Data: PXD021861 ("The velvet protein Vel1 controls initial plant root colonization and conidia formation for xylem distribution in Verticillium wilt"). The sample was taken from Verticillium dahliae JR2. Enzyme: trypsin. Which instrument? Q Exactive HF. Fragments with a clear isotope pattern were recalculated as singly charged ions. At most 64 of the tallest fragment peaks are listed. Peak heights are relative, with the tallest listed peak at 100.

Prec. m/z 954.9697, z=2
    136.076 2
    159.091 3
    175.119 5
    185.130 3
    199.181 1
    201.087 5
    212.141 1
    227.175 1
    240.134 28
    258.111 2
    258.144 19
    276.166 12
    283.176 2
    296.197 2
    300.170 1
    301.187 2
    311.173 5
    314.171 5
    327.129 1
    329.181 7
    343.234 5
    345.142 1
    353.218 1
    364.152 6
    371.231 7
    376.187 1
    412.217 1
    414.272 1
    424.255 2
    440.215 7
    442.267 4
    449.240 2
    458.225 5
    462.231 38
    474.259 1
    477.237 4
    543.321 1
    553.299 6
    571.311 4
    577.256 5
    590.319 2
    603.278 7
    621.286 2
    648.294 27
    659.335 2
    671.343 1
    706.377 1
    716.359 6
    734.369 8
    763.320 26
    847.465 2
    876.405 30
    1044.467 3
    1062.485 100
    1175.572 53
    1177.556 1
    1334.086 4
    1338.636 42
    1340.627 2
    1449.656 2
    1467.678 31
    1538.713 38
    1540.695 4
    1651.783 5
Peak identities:
* 1062.485 = y9
* 1175.572 = y10
* 1338.636 = y11
* 462.231 = y4
* 1538.713 = y13
* 1467.678 = y12
* 876.405 = y8
* 240.134 = b3-H2O
* 648.294 = y6
* 763.320 = y7
* 258.144 = b3
* 276.166 = y2
* 734.369 = b7
* 371.231 = b4
* 716.359 = b7-H2O
* 364.152 = int(AEY)
* 553.299 = b6-H2O
* 1651.783 = y14
* 314.171 = int(IAE)
* 175.119 = y1
* 577.256 = y5
* 201.087 = int(AE)
* 343.234 = a4
* 477.237 = int(IAEY)
* 442.267 = b5
* 571.311 = b6
* 185.130 = int(IA)
* 1044.467 = y9-H2O
* 159.091 = immonium W
* 424.255 = b5-H2O
* 136.076 = immonium Y
* 1449.656 = y12-H2O
* 847.465 = b8
* 300.170 = int(IW)
* 706.377 = a7
* 414.272 = a5
* 227.175 = int(II)
* 199.181 = int(II-CO)
* 353.218 = b4-H2O
Possible sequences: {"GSIIAEYIWIDADGETR": "99%"}
Chemical formula: C85H129N21O29; Calculated monoisotopic mass: 1907.9265 Da; Precursor mass error: -0.9 ppm; Bonds covered: 13 of 16; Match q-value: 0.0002; Order not shown by the fragments: G1-I3, G14-E15